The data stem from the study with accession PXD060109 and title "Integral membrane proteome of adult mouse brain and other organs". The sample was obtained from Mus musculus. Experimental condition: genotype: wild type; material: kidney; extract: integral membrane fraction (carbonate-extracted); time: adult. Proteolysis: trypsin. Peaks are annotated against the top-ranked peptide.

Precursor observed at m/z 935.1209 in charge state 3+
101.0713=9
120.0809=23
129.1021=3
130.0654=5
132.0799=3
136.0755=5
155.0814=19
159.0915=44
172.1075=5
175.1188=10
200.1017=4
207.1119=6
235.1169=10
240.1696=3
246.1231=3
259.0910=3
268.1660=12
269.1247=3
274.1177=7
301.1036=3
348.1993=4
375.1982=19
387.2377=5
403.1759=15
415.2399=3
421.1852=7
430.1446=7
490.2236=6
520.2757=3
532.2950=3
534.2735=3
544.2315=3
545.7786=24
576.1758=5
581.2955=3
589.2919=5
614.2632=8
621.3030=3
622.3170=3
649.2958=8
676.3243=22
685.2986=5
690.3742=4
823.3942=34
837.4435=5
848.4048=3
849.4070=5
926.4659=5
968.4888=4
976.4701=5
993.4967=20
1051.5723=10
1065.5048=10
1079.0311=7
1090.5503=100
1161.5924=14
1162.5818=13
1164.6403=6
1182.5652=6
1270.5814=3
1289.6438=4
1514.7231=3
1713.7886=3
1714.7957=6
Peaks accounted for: 101.0713 imm. Q; 120.0809 imm. F; 155.0814 int PG; 159.0915 imm. W; 172.1075 int QA-CO; 175.1188 y1; 200.1017 int QA; 207.1119 a2; 235.1169 int PH; 246.1231 int SW-CO; 268.1660 int PGL; 274.1177 int SW; 348.1993 int PHL; 375.1982 y3; 403.1759 b3-H2O; 421.1852 b3; 490.2236 y4; 534.2735 b4; 545.7786 y10++; 581.2955 y11++; 589.2919 y5; 621.3030 a5; 649.2958 b5; 676.3243 y6; 823.3942 y7; 848.4048 b15-H2O++; 976.4701 y9-NH3; 993.4967 y9; 1090.5503 y10; 1161.5924 y11; 1182.5652 b9; 1289.6438 y12; 1713.7886 b15; 1714.7957 b15 M+1
Candidate: FSWLDPHLWSSGTQAPGLFSVDAER, confident
PTMs: none | Mass error: +0.2 ppm | Explained intensity: 76% | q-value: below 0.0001 | Protein match: Protein amnionless (Amn, Q99JB7) | Location: 110-134 | Taxon: Mus musculus | Measured neutral mass: 2802.341 Da | Order not fixed by the main ion series: F1-W3, P6-W9, S10-T13, G17-L18, A23-E24